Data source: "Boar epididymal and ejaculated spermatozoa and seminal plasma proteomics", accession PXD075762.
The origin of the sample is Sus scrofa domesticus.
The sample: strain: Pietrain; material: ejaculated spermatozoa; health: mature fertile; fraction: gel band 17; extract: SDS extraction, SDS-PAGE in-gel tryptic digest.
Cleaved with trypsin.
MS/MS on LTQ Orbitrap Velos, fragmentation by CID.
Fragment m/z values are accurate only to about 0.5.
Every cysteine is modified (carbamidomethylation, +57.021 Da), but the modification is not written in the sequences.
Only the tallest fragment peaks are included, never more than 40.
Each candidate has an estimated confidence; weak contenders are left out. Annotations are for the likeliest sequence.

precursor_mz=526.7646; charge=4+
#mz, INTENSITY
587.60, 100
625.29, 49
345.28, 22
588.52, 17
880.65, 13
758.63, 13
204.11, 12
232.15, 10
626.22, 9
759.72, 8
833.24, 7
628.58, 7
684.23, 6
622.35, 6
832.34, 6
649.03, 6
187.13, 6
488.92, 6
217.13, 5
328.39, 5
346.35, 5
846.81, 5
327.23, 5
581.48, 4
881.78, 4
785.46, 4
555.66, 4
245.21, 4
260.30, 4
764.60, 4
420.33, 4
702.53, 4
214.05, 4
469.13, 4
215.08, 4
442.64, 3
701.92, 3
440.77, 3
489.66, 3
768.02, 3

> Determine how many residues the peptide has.
Number of residues: 17.

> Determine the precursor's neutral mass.
2103.029 Da, which is the difference m/z − 1.00728 multiplied by 4.

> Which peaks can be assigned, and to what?
y2 260.30
y3 420.33
y5 622.35
y6 785.46
y10(2+) 628.58
y11(2+) 701.92
y12(2+) 758.63
y14(2+) 880.65
y14(3+) 587.60
y15(3+) 625.29
b2 232.15
b3 345.28
b2-H2O 214.05
b3-H2O 327.23
a2 204.11

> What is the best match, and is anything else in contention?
{"CALPFIFRGKEYDSCIK": "99%"}

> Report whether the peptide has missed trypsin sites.
2 missed: after R8 and K10.